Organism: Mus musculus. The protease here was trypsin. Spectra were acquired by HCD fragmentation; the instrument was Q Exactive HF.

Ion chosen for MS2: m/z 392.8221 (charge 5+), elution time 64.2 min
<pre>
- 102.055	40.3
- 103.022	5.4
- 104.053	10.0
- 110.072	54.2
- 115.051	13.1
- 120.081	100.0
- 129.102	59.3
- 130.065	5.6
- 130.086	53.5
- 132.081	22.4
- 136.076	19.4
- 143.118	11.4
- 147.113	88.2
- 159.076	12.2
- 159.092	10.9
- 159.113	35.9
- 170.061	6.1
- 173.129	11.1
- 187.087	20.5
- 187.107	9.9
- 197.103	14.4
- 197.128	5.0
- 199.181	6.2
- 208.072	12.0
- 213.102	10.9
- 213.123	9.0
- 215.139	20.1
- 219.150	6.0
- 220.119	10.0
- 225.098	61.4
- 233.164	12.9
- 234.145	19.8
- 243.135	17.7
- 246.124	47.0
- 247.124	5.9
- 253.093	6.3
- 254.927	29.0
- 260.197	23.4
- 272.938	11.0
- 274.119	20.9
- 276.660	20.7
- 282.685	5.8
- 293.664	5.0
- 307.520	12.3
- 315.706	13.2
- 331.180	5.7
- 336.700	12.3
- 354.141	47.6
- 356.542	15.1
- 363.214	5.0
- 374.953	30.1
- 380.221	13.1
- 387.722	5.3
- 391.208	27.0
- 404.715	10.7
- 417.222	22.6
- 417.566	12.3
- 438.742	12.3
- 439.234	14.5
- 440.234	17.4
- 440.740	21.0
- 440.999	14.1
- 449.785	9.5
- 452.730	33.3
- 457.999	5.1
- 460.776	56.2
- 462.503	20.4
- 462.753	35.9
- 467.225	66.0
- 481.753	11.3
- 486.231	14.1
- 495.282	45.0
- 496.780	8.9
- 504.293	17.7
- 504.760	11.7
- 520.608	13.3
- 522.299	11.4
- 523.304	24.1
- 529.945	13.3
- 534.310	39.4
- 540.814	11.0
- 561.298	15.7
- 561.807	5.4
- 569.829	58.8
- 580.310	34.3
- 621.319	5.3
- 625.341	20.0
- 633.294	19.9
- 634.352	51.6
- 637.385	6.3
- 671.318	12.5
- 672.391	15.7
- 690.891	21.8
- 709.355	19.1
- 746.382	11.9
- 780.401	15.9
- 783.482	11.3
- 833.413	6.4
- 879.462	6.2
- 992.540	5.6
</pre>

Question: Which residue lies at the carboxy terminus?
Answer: K, lysine.

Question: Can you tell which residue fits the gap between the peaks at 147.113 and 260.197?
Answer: Difference 113.084, in line with leucine or isoleucine (L/I) (residue mass 113.084).

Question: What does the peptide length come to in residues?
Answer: Residue count: 17.

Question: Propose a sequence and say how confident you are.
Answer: {"LSHELLEAFHNRGPVIK": "99%"}

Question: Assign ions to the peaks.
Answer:
  120.081 Imm-F
  147.113 y1
  467.225 b4
  129.102 y1-H2O
  569.829 y10++
  460.776 y8++
  110.072 Imm-H
  130.086 y1-NH3
  634.352 y11++
  354.141 int(SHE)
  102.055 Imm-E
  534.310 y9++
  580.310 b5
  260.197 y2
  690.891 y12++
  625.341 y11-H2O++
  356.542 y9+++
  439.234 a4
  380.221 y10+++
  307.520 y8+++
  783.482 y7
  173.129 a2